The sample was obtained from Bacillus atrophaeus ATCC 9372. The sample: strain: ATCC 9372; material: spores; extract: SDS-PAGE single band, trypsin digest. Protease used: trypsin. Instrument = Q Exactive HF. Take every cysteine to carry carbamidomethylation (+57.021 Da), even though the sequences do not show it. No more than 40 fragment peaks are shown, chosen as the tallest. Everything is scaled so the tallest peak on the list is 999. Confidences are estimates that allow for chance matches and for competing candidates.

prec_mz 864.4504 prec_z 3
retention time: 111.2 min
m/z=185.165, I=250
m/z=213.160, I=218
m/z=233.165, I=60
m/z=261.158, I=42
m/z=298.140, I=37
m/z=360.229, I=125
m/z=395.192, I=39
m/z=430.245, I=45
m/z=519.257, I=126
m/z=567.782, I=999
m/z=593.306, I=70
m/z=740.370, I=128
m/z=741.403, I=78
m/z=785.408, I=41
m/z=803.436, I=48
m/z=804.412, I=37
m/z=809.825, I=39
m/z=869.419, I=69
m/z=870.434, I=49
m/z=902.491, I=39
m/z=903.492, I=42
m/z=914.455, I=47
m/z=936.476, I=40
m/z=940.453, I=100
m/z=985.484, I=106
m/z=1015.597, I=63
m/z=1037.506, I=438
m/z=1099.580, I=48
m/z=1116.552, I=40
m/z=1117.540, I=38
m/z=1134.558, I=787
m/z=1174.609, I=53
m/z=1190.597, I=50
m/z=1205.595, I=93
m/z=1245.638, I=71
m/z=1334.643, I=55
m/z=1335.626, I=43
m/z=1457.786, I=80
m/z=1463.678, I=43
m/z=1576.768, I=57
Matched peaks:
430.25: y4
593.31: y5
740.37: y6
869.42: y7
940.45: y8
1037.51: y9
519.26: y9^2
1134.56: y10
567.78: y10^2
1205.60: y11
1334.64: y12
1463.68: y13
1576.77: y14
1116.55: y20^2
213.16: b2
360.23: b3
902.49: b8
1015.60: b9
1457.79: b13
1117.54: y10-NH3
185.17: a2
233.17: internal-FI-CO
261.16: internal-FI
298.14: internal-EAP
395.19: internal-EAPP
903.49: b8 iso1
Sequence: IVFIDEGKILEEAPPAEFYASPR (99%)
Modified residues: none; Elemental formula: C121H183N27O36; Calculated mass: 2590.3319 Da; Matched intensity: 85%; Bonds covered: 14 of 22; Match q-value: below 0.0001; Observed mass: 2590.329 Da; Residues whose order the peaks leave open: I1-V2, I4-K8, A20-R23